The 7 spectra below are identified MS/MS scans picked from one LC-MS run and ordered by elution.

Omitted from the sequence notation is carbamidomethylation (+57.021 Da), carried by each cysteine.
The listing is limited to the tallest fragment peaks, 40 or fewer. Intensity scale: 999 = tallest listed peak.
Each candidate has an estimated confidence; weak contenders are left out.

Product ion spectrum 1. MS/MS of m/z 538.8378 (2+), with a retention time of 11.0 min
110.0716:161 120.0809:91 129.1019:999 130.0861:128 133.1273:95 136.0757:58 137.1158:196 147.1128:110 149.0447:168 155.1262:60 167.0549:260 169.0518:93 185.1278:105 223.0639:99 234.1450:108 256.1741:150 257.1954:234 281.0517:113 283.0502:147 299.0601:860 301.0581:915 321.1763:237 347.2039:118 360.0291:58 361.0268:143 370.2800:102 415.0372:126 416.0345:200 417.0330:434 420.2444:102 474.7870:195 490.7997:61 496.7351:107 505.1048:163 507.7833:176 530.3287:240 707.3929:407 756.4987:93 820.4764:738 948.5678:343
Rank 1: KKISTVVSSK - 99%
Modified residues: none | Elemental formula: C47H89N13O15 | Precursor mass error: +0.9 ppm | Residues the ladder does not order: S4-V6
Interpreted peaks: 129.1019 (y1-H2O), 130.0861 (y1-NH3), 147.1128 (y1), 234.1450 (y2), 257.1954 (b2), 321.1763 (y3), 370.2800 (b3), 420.2444 (y4), 474.7870 (y9++), 530.3287 (parent-NH3++), 707.3929 (y7), 756.4987 (b7), 820.4764 (y8), 948.5678 (y9)

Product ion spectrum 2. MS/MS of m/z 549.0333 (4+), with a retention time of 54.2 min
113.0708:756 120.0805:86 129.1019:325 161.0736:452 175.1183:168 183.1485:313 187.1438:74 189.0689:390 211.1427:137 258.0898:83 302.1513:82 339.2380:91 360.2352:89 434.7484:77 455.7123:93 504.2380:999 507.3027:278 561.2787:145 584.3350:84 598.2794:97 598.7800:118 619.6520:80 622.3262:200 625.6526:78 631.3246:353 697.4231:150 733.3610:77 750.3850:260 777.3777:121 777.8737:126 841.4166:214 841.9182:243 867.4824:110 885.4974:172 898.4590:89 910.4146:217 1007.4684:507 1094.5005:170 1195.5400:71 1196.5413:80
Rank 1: GMIPLKGSTLTSPCQDFGKR - 99%
Modified residues: only the fixed ones | Elemental formula: C94H157N27O29S2 | Precursor mass error: -1.9 ppm | Residues the ladder does not order: G1-M2, P4-L5, G7-L10, G18-K19
Interpreted peaks: 120.0805 (F immonium), 161.0736 (a2), 175.1183 (y1), 183.1485 (IP-CO internal), 189.0689 (b2), 211.1427 (IP internal), 258.0898 (PC internal), 302.1513 (b3), 339.2380 (PLK internal), 360.2352 (y3), 455.7123 (y7++), 504.2380 (y8++), 507.3027 (y4), 561.2787 (y15+++), 584.3350 (PLKGST internal), 598.2794 (y10++), 598.7800 (y10++ 13C), 622.3262 (y5), 631.3246 (y17+++), 733.3610 (y6-NH3), 750.3850 (y6), 777.3777 (y14++), 777.8737 (b15-NH3++), 841.4166 (y15++), 841.9182 (y15++ 13C), 867.4824 (b9-H2O), 910.4146 (y7), 1007.4684 (y8), 1094.5005 (y9), 1195.5400 (y10), 1196.5413 (y10 13C)

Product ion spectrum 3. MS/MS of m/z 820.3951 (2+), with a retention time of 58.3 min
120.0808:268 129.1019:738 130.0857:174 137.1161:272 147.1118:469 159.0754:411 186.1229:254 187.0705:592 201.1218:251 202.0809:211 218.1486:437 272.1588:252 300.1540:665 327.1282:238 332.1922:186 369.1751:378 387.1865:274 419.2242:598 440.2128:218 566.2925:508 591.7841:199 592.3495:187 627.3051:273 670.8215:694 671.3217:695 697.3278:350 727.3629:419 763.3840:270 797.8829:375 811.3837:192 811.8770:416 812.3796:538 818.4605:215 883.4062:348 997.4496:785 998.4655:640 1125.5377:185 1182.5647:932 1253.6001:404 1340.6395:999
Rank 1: DAISAGKNWMFSNAK - 99%
Modified residues: none | Elemental formula: C72H110N20O22S | Precursor mass error: -4.1 ppm | Residues the ladder does not order: D1-A2
Interpreted peaks: 120.0808 (F immonium), 129.1019 (y1-H2O), 130.0857 (y1-NH3), 147.1118 (y1), 159.0754 (a2), 186.1229 (GK internal), 187.0705 (b2), 201.1218 (y2-NH3), 202.0809 (SN internal), 218.1486 (y2), 272.1588 (a3), 300.1540 (b3), 332.1922 (y3), 369.1751 (b4-H2O), 387.1865 (b4), 419.2242 (y4), 440.2128 (b5-H2O), 566.2925 (y5), 591.7841 (y10++), 627.3051 (y11++), 670.8215 (y12++), 671.3217 (y12++ 13C), 697.3278 (y6), 727.3629 (y13++), 811.3837 (parent-H2O++), 811.8770 (parent-NH3++), 812.3796 (parent-NH3++ 13C), 883.4062 (y7), 997.4496 (y8), 1125.5377 (y9), 1182.5647 (y10), 1253.6001 (y11), 1340.6395 (y12)

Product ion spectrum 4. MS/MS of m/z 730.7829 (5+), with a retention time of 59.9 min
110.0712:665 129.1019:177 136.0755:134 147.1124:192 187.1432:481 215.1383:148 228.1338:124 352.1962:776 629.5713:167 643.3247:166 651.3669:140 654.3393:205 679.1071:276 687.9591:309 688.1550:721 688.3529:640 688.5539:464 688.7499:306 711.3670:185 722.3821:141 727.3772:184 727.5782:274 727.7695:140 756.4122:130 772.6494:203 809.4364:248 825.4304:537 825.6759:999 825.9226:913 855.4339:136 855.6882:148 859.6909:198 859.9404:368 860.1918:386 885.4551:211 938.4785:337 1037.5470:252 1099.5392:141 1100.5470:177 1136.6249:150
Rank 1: TLHPDLGTDKDKEQWKEVHKQVVESAYEVIK - 90%
Modified residues: none | Elemental formula: C163H257N43O52 | Precursor mass error: -0.2 ppm | Residues the ladder does not order: T1-L2, P4-Q21, S25-A26, Y27-I30
Interpreted peaks: 110.0712 (H immonium), 129.1019 (y1-H2O), 136.0755 (Y immonium), 147.1124 (y1), 187.1432 (a2), 215.1383 (b2), 352.1962 (b3), 651.3669 (y5), 727.3772 (parent-NH3^5), 727.5782 (parent-NH3^5 13C), 756.4122 (y13-H2O++), 809.4364 (y7), 938.4785 (y8), 1037.5470 (y9), 1136.6249 (y10)

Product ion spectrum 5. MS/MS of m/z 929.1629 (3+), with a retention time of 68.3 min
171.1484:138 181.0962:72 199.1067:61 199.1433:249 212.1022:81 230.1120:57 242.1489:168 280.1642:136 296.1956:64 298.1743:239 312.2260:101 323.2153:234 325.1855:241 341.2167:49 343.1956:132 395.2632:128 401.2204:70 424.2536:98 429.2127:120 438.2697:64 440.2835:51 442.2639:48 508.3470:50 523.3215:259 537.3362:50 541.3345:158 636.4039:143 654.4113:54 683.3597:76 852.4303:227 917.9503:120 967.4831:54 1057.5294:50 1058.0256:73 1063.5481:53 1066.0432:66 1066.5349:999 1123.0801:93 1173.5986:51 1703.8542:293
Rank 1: VVIQTIPTVMPASTENGDKITM[+15.9949]QPAK - 90%
Modified residues: oxidation on M22 | Elemental formula: C120H205N31O40S2 | Precursor mass error: +9.6 ppm | Residues the ladder does not order: P7-T8, P11-K26
Interpreted peaks: 171.1484 (a2), 199.1433 (b2), 298.1743 (y3-NH3), 312.2260 (b3), 440.2835 (b4), 523.3215 (b5-H2O), 541.3345 (b5), 636.4039 (b6-H2O), 654.4113 (b6), 852.4303 (y16++), 917.9503 (y17++), 967.4831 (y18++), 1057.5294 (y20-H2O++), 1058.0256 (y20-NH3++), 1066.5349 (y20++), 1123.0801 (y21++), 1173.5986 (y22++), 1703.8542 (y16)

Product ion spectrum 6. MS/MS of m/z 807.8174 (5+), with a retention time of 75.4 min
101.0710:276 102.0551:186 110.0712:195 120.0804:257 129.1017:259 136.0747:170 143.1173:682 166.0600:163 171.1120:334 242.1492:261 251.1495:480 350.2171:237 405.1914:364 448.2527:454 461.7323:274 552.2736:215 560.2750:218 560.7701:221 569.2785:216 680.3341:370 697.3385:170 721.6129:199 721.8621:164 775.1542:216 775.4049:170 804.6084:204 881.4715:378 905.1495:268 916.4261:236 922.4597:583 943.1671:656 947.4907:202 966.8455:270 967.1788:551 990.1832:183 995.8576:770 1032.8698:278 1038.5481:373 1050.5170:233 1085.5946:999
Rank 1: IHVSDQELQSANASVDDSRLEELKATLPSPDKLPGFK - 90%
Modified residues: none | Elemental formula: C175H284N48O61 | Precursor mass error: -2.2 ppm | Residues the ladder does not order: I1-H2, S4-D5, S14-L27, P28-L33, P34-K37
Interpreted peaks: 101.0710 (Q immonium), 102.0551 (E immonium), 110.0712 (H immonium), 120.0804 (F immonium), 129.1017 (y1-H2O), 242.1492 (LQ internal), 251.1495 (b2), 350.2171 (b3), 405.1914 (b7++), 448.2527 (y4), 461.7323 (b8++), 552.2736 (b5), 560.2750 (b10-H2O++), 560.7701 (b10-NH3++), 569.2785 (b10++), 680.3341 (b6), 697.3385 (b13++), 881.4715 (y24+++), 905.1495 (y25+++), 922.4597 (b8), 943.1671 (y26+++), 966.8455 (y27+++), 967.1788 (y27+++ 13C), 995.8576 (y28+++), 1038.5481 (y29+++), 1050.5170 (b9), 1085.5946 (y10)

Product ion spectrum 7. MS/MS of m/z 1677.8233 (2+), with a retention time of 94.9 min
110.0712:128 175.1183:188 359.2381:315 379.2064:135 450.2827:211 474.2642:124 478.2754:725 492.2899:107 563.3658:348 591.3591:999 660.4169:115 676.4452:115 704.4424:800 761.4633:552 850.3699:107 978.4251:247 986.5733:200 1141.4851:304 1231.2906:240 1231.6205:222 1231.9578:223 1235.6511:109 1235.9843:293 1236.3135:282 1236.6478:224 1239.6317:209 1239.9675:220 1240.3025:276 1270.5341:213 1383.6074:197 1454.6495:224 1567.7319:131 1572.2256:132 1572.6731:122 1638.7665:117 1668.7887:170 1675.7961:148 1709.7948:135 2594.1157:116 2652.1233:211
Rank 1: VLGAHILGPGAGEMVNEAALALEYGASCEDIAR - 99%
Modified residues: only the fixed ones | Elemental formula: C144H232N40O48S2 | Precursor mass error: -1.9 ppm | Residues the ladder does not order: V1-H5, P9-A11, G12-E17, G25-A26, S27-E29, I31-A32
Interpreted peaks: 110.0712 (H immonium), 175.1183 (y1), 359.2381 (y3), 379.2064 (LGAH internal), 450.2827 (a5), 474.2642 (y4), 478.2754 (b5), 563.3658 (a6), 591.3591 (b6), 676.4452 (a7), 704.4424 (b7), 761.4633 (b8), 850.3699 (y7), 978.4251 (y9), 986.5733 (b11), 1141.4851 (y10), 1270.5341 (y11), 1383.6074 (y12), 1454.6495 (y13), 1567.7319 (y14), 1638.7665 (y15), 1709.7948 (y16)

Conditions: Species: Homo sapiens. Digested with trypsin. Peptides were fragmented with HCD.